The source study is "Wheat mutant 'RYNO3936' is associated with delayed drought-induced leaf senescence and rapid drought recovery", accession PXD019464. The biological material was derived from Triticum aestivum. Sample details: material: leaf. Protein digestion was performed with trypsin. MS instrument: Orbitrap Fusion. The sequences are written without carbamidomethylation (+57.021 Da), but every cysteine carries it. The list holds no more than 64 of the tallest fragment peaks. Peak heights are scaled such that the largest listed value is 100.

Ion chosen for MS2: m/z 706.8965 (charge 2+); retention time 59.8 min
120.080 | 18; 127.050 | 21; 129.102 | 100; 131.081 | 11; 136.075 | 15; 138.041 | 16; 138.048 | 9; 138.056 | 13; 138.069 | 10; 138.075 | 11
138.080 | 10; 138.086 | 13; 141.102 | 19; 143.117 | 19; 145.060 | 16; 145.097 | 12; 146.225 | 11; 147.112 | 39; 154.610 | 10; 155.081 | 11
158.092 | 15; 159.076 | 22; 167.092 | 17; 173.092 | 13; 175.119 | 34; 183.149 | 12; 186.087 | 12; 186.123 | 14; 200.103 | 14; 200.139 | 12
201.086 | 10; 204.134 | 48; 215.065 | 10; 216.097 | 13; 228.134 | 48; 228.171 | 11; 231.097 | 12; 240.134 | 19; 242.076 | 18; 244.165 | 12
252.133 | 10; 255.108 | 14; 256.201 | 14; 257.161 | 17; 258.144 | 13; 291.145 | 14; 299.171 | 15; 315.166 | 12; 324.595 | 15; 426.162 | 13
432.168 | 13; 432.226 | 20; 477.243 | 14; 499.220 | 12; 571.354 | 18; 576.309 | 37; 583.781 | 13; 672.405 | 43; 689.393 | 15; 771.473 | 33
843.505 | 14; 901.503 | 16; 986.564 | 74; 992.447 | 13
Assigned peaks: 986.564 = y10 | 228.134 = b2 | 672.405 = y6 | 175.119 = y1 | 771.473 = y7 | 240.134 = int SAV-H2O | 571.354 = y5 | 257.161 = y2-NH3 | 299.171 = b3 | 158.092 = y1-NH3 | 258.144 = int SAV | 216.097 = int GSA | 315.166 = int GSAV | 200.139 = a2
ID: LNAQGSAVTPVTVR (99%)
Calculated mass: 1411.7783 Da
Bonds covered: 7 of 13
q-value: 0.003
Precursor neutral mass: 1411.778 Da
Stretches of unproven order: L1-N2, G5-A7, P10-V13